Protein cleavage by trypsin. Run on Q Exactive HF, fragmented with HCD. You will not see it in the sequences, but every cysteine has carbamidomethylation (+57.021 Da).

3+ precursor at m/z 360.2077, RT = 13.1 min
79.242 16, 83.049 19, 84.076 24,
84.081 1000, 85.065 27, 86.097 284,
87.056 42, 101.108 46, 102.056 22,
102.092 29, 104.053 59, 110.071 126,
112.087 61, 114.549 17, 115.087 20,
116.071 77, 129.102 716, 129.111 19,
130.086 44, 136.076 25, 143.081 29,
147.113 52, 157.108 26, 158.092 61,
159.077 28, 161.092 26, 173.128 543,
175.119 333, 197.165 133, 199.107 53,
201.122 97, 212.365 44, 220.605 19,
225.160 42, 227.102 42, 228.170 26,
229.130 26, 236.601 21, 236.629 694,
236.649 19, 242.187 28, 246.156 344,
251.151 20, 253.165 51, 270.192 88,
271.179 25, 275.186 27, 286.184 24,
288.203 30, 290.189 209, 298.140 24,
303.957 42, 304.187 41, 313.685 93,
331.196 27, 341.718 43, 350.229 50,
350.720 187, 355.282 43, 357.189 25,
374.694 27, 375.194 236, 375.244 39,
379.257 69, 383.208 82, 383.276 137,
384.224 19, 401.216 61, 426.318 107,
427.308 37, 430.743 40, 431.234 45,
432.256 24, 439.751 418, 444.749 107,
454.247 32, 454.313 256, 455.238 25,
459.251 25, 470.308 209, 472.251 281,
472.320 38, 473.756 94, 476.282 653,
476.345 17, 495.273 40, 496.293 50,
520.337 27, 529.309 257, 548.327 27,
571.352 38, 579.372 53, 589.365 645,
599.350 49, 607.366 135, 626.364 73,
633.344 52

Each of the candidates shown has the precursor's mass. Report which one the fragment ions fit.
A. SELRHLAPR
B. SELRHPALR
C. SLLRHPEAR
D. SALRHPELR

Candidate C. Matched ions (b and y): 2 for A, 3 for B, 12 for C and 4 for D.

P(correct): 0.99
Explained peaks: y4^2 = 236.629, a2 = 173.128, y7^2 = 439.751, y2 = 246.156, y1 = 175.119, imm(L/I) = 86.097, y4 = 472.251, y3 = 375.194, b4 = 470.308, internal-LLR = 383.276, b5 = 607.366, imm(H) = 110.071, b2 = 201.122, internal-LR = 270.192, y6^2 = 383.208, y1-17 = 158.092, imm(R-17) = 112.087, a5 = 579.372, internal-PE-28 = 199.107, y8^2 = 496.293, y7-17^2 = 431.234, internal-PE = 227.102, b5^2 = 304.187, y7-18^2 = 430.743, y8^3 = 331.196, y6-17^2 = 374.694, internal-LLRH = 520.337, y2-17 = 229.130, y1-18 = 157.108, y3-18 = 357.189, internal-PEA = 298.140, imm(E) = 102.056